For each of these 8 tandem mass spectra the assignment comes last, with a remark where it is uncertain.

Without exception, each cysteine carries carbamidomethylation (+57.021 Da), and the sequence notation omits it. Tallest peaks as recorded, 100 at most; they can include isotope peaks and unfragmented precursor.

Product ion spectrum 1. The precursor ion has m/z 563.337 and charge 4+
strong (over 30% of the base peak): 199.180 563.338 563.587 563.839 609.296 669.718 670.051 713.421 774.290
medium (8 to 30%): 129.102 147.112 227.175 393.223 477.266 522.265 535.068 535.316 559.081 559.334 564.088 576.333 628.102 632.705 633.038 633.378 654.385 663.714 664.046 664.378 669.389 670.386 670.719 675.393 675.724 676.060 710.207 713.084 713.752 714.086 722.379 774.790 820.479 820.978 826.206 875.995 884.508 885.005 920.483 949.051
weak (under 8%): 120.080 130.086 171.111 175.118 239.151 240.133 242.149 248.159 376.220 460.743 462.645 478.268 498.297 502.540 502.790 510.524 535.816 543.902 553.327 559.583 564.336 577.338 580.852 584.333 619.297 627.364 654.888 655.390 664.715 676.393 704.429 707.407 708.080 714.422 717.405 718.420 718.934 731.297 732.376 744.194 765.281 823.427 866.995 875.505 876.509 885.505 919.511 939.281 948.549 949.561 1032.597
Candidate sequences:
- ILQKQGFKFKLNTKVTGATK (prob. 99%)
Bonds covered: 15 of 19
Neutral mass: 2249.319 Da
Residues the ladder does not order: G6-K8, N12-T13, G17-A18
Identified fragments: 147.112 y_1; 248.159 y_2; 376.220 y_4; 477.266 y_5; 576.333 y_6; 704.429 y_7; 919.511 y_9; 1032.597 y_10; 580.852 y_11++; 654.385 y_12++; 820.479 y_15++; 884.508 y_16++; 948.549 y_17++; 632.705 y_17+++; 675.393 y_18+++; 713.084 y_19+++; 535.068 y_19++++; 227.175 b_2; 129.102 y_1-H2O; 130.086 y_1-NH3; 875.505 y_16-H2O++; 875.995 y_16-NH3++; 199.180 a_2; 559.081 prec-NH3++++; 563.338 prec++++; 120.080 F immonium; 478.268 y_5 isotope; 535.316 y_19++++ isotope; 559.334 prec-NH3++++ isotope; 559.583 prec-NH3++++ 2nd isotope; 563.587 prec++++ isotope; 563.839 prec++++ 2nd isotope; 564.088 prec++++ 3rd isotope; 577.338 y_6 isotope; 633.038 y_17+++ isotope; 633.378 y_17+++ 2nd isotope; 654.888 y_12++ isotope; 655.390 y_12++ 2nd isotope; 675.724 y_18+++ isotope; 676.060 y_18+++ 2nd isotope; 676.393 y_18+++ 3rd isotope; 713.421 y_19+++ isotope; 713.752 y_19+++ 2nd isotope; 714.086 y_19+++ 3rd isotope; 820.978 y_15++ isotope; 885.005 y_16++ isotope; 885.505 y_16++ 2nd isotope; 949.051 y_17++ isotope; 949.561 y_17++ 2nd isotope

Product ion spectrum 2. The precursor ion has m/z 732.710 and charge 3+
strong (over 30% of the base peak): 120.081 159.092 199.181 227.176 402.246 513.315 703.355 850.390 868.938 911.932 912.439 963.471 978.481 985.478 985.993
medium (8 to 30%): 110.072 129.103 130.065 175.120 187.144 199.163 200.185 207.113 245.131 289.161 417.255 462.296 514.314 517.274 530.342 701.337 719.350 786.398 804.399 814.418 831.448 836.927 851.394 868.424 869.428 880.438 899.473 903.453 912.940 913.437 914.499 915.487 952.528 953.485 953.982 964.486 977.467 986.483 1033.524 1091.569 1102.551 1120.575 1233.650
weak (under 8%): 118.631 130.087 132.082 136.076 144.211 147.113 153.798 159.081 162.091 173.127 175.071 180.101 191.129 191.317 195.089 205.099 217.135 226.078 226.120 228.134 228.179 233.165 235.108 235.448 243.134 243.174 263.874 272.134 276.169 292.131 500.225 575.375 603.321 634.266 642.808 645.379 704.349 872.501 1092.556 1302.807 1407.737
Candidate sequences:
- LLFSGASDNSIIM(+15.99)WDIGGRK (prob. 99%)
Bonds covered: 10 of 19
Neutral mass: 2195.108 Da
Residues the ladder does not order: G5-A6, S7-I11, W14-D15, G17-R19
Identified fragments: 147.113 y_1; 417.255 y_4; 530.342 y_5; 831.448 y_7; 978.481 y_8; 1091.569 y_9; 804.399 y_14++; 868.424 y_16++; 911.932 y_17++; 985.478 y_18++; 227.176 b_2; 129.103 y_1-H2O; 130.087 y_1-NH3; 513.315 y_5-NH3; 814.418 y_7-NH3; 199.181 a_2; 207.113 int(FS-CO); 228.134 int(IGG); 235.108 int(FS); 292.131 int(FSG); 120.081 F immonium; 159.092 W immonium; 200.185 a_2 isotope; 228.179 b_2 isotope; 514.314 y_5-NH3 isotope; 912.439 y_17++ isotope; 912.940 y_17++ 2nd isotope; 913.437 y_17++ 3rd isotope

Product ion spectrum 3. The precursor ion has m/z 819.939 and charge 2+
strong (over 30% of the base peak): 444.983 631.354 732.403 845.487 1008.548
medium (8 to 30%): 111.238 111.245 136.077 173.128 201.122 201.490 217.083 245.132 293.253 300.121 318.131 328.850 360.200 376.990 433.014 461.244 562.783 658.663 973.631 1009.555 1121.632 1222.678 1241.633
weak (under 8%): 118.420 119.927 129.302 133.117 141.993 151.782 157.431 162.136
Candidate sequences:
- SETVTLYITGLTANR (prob. 99%)
Bonds covered: 10 of 14
Neutral mass: 1637.863 Da
Residues the ladder does not order: S1-E2, G10-L11, A13-R15
Identified fragments: 360.200 y_3; 461.244 y_4; 631.354 y_6; 732.403 y_7; 845.487 y_8; 1008.548 y_9; 1121.632 y_10; 1222.678 y_11; 217.083 b_2; 318.131 b_3; 300.121 b_3-H2O; 173.128 int(TV-CO); 201.122 int(TV); 136.077 Y immonium; 1009.555 y_9 isotope

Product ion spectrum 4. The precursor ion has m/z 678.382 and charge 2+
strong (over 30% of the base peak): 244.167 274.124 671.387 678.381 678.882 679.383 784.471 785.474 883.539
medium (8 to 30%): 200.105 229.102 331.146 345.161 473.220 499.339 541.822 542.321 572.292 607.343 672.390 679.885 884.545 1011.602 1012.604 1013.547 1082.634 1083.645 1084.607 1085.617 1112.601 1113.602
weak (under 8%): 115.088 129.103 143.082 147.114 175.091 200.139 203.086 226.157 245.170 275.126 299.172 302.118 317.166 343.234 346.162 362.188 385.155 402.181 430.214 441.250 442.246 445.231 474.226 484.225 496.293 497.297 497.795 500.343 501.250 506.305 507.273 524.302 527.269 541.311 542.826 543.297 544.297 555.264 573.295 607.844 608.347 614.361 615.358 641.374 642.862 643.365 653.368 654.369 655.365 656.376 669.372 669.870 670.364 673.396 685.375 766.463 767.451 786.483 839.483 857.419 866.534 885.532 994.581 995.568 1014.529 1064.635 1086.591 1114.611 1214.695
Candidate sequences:
- AAMAQVIGDRVPK (prob. 99%)
Bonds covered: 12 of 12
Neutral mass: 1354.749 Da
Residues the ladder does not order: none
Identified fragments: 147.114 y_1; 244.167 y_2; 343.234 y_3; 499.339 y_4; 614.361 y_5; 671.387 y_6; 784.471 y_7; 883.539 y_8; 1011.602 y_9; 506.305 y_9++; 1082.634 y_10; 541.822 y_10++; 607.343 y_11++; 642.862 y_12++; 143.082 b_2; 274.124 b_3; 345.161 b_4; 473.220 b_5; 572.292 b_6; 685.375 b_7; 857.419 b_9; 1112.601 b_11; 129.103 y_1-H2O; 226.157 y_2-H2O; 766.463 y_7-H2O; 767.451 y_7-NH3; 994.581 y_9-NH3; 497.297 y_9-H2O++; 497.795 y_9-NH3++; 1064.635 y_10-H2O; 555.264 b_6-NH3; 115.088 a_2; 317.166 a_4; 544.297 a_6; 669.372 prec-H2O++; 669.870 prec-NH3++; 678.381 prec++; 175.091 int(AM-CO); 200.105 int(AQ); 203.086 int(AM); 299.172 int(AQV); 331.146 int(MAQ); 402.181 int(AMAQ); 430.214 int(MAQV); 442.246 int(IGDR); 245.170 y_2 isotope; 275.126 b_3 isotope; 346.162 b_4 isotope; 474.226 b_5 isotope; 500.343 y_4 isotope; 542.321 y_10++ isotope; 542.826 y_10++ 2nd isotope; 573.295 b_6 isotope; 607.844 y_11++ isotope; 608.347 y_11++ 2nd isotope; 643.365 y_12++ isotope; 672.390 y_6 isotope; 673.396 y_6 2nd isotope; 678.882 prec++ isotope; 679.383 prec++ 2nd isotope; 679.885 prec++ 3rd isotope; 785.474 y_7 isotope; 786.483 y_7 2nd isotope; 884.545 y_8 isotope; 1012.604 y_9 isotope; 1083.645 y_10 isotope; 1113.602 b_11 isotope; 1114.611 b_11 2nd isotope

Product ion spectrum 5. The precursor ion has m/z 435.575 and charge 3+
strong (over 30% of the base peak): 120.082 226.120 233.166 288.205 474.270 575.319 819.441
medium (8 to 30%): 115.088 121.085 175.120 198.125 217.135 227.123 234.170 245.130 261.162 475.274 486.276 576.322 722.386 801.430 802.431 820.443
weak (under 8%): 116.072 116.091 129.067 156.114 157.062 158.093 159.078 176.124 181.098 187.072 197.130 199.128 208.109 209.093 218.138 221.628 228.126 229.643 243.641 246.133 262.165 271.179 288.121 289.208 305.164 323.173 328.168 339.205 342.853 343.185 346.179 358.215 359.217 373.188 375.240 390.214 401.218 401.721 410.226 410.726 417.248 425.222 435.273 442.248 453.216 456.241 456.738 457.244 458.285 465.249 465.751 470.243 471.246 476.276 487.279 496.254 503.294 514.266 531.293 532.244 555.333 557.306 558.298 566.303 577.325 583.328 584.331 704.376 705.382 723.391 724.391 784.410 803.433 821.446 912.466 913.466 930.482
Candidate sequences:
- FLPQPFTGEIR (prob. 99%)
Bonds covered: 9 of 10
Neutral mass: 1303.703 Da
Residues the ladder does not order: F1-L2
Identified fragments: 175.120 y_1; 288.205 y_2; 417.248 y_3; 474.270 y_4; 575.319 y_5; 722.386 y_6; 819.441 y_7; 410.226 y_7++; 261.162 b_2; 358.215 b_3; 486.276 b_4; 583.328 b_5; 158.093 y_1-NH3; 271.179 y_2-NH3; 457.244 y_4-NH3; 557.306 y_5-H2O; 704.376 y_6-H2O; 801.430 y_7-H2O; 401.218 y_7-H2O++; 930.482 y_8-NH3; 465.249 y_8-H2O++; 514.266 y_9-NH3++; 566.303 b_5-NH3; 233.166 a_2; 555.333 a_5; 159.078 int(TG); 187.072 int(GE); 198.125 int(PQ-CO); 217.135 int(PF-CO); 226.120 int(PQ); 245.130 int(PF); 288.121 int(TGE); 323.173 int(PQP); 328.168 int(PFT-H2O); 339.205 int(LPQ); 346.179 int(PFT); 373.188 int(QPF); 470.243 int(PQPF); 532.244 int(PFTGE); 120.082 F immonium; 121.085 F immonium isotope; 176.124 y_1 isotope; 199.128 int(PQ-CO) isotope; 218.138 int(PF-CO) isotope; 227.123 int(PQ) isotope; 228.126 int(PQ) 2nd isotope; 234.170 a_2 isotope; 246.133 int(PF) isotope; 262.165 b_2 isotope; 289.208 y_2 isotope; 359.217 b_3 isotope; 401.721 y_7-H2O++ isotope; 410.726 y_7++ isotope; 465.751 y_8-H2O++ isotope; 471.246 int(PQPF) isotope; 475.274 y_4 isotope; 476.276 y_4 2nd isotope; 487.279 b_4 isotope; 576.322 y_5 isotope; 577.325 y_5 2nd isotope; 584.331 b_5 isotope; 705.382 y_6-H2O isotope; 723.391 y_6 isotope; 724.391 y_6 2nd isotope; 802.431 y_7-H2O isotope; 803.433 y_7-H2O 2nd isotope; 820.443 y_7 isotope; 821.446 y_7 2nd isotope

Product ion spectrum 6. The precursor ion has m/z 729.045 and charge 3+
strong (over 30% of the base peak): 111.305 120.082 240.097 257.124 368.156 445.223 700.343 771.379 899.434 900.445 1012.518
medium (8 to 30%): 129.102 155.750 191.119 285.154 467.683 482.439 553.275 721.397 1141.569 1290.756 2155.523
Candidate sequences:
- FANSLVGVQQQLQAFNTYR as its M+1 isotope (prob. 70%)
- FANSLVGVQQQ(+0.98)LQAFNTYR (prob. 15%)
Either deamidation, or the instrument picked a heavier isotope.
Neutral mass: 2184.113 Da (M+1 peak)
Identified fragments for the leading candidate: 553.275 y_4; 700.343 y_5; 771.379 y_6; 899.434 y_7; 1012.518 y_8; 191.119 a_2; 257.124 int(QQ); 285.154 int(GVQ); 120.082 F immonium; 900.445 y_7 isotope

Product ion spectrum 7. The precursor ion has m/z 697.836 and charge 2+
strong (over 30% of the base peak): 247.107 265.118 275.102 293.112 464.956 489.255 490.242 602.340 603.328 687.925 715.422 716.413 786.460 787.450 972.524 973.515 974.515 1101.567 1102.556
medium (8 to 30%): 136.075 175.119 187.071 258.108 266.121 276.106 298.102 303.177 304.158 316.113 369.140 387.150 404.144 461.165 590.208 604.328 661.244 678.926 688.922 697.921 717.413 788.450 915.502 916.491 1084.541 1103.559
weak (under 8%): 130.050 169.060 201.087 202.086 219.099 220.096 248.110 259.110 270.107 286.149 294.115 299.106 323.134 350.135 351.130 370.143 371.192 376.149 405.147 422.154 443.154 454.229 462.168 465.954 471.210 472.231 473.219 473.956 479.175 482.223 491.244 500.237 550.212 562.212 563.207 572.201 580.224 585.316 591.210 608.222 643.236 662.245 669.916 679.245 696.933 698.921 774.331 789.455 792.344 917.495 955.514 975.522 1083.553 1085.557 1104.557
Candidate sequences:
- EYEGEAILWQR as its M+1 isotope (prob. 85%)
Bonds covered: 9 of 10
Neutral mass: 1393.657 Da (M+1 peak)
Residues the ladder does not order: E1-Y2
Identified fragments: 175.119 y_1; 303.177 y_2; 489.255 y_3; 602.340 y_4; 715.422 y_5; 786.460 y_6; 915.502 y_7; 972.524 y_8; 1101.567 y_9; 293.112 b_2; 422.154 b_3; 479.175 b_4; 608.222 b_5; 792.344 b_7; 286.149 y_2-NH3; 472.231 y_3-NH3; 585.316 y_4-NH3; 1083.553 y_9-H2O; 1084.541 y_9-NH3; 275.102 b_2-H2O; 404.144 b_3-H2O; 461.165 b_4-H2O; 590.208 b_5-H2O; 661.244 b_6-H2O; 774.331 b_7-H2O; 265.118 a_2; 580.224 a_5; 169.060 int(EG-H2O); 187.071 int(EG); 201.087 int(EA); 258.108 int(GEA); 298.102 int(EGE-H2O); 316.113 int(EGE); 350.135 int(YEG); 371.192 int(GEAI); 387.150 int(EGEA); 136.075 Y immonium; 259.110 int(GEA) isotope; 266.121 a_2 isotope; 276.106 b_2-H2O isotope; 294.115 b_2 isotope; 299.106 int(EGE-H2O) isotope; 405.147 b_3-H2O isotope; 462.168 b_4-H2O isotope; 591.210 b_5-H2O isotope; 662.245 b_6-H2O isotope

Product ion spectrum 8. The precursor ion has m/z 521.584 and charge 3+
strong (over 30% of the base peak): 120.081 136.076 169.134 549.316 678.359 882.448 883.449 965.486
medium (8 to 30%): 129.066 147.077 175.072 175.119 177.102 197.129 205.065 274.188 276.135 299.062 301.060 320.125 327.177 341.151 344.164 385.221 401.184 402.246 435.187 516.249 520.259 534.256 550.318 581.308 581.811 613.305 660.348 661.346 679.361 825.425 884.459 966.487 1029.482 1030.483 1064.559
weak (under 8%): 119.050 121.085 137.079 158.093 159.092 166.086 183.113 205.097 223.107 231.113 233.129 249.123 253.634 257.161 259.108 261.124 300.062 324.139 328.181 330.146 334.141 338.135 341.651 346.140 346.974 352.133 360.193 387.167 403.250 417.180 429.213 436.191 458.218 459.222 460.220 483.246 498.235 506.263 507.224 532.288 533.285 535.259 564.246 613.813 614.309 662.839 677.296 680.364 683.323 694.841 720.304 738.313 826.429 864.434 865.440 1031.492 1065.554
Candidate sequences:
- SSYPVM(+15.99)GFEFQVR (prob. 99%)
Bonds covered: 11 of 12
Neutral mass: 1561.730 Da
Residues the ladder does not order: none
Identified fragments: 175.119 y_1; 274.188 y_2; 402.246 y_3; 549.316 y_4; 678.359 y_5; 825.425 y_6; 882.448 y_7; 1029.482 y_8; 613.305 y_10++; 694.841 y_11++; 175.072 b_2; 338.135 b_3; 435.187 b_4; 534.256 b_5; 738.313 b_7; 158.093 y_1-NH3; 257.161 y_2-NH3; 385.221 y_3-NH3; 532.288 y_4-NH3; 660.348 y_5-H2O; 864.434 y_7-H2O; 965.486 y_8-CH4SO; 1064.559 y_9-CH4SO; 581.308 y_10-CH4SO++; 662.839 y_11-CH4SO++; 320.125 b_3-H2O; 417.180 b_4-H2O; 516.249 b_5-H2O; 720.304 b_7-H2O; 147.077 a_2; 506.263 a_5; 169.134 int(PV-CO); 177.102 int(GF-CO); 197.129 int(PV); 205.065 int(M(+15.99)G); 205.097 int(GF); 233.129 int(YP-CO); 261.124 int(YP); 276.135 int(FQ); 334.141 int(GFE); 344.164 int(PVM(+15.99)); 352.133 int(M(+15.99)GF); 360.193 int(YPV); 401.184 int(PVM(+15.99)G); 507.224 int(YPVM(+15.99)); 677.296 int(PVM(+15.99)GFE); 120.081 F immonium; 136.076 Y immonium; 121.085 F immonium isotope; 137.079 Y immonium isotope; 403.250 y_3 isotope; 436.191 b_4 isotope; 535.259 b_5 isotope; 550.318 y_4 isotope; 581.811 y_10-CH4SO++ isotope; 661.346 y_5-H2O isotope; 679.361 y_5 isotope; 680.364 y_5 2nd isotope; 826.429 y_6 isotope; 883.449 y_7 isotope; 884.459 y_7 2nd isotope; 966.487 y_8-CH4SO isotope; 1030.483 y_8 isotope; 1031.492 y_8 2nd isotope; 1065.554 y_9-CH4SO isotope

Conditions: The sample originates from Homo sapiens. The peptides come from proteins digested with trypsin. MS2 fragmentation method: HCD.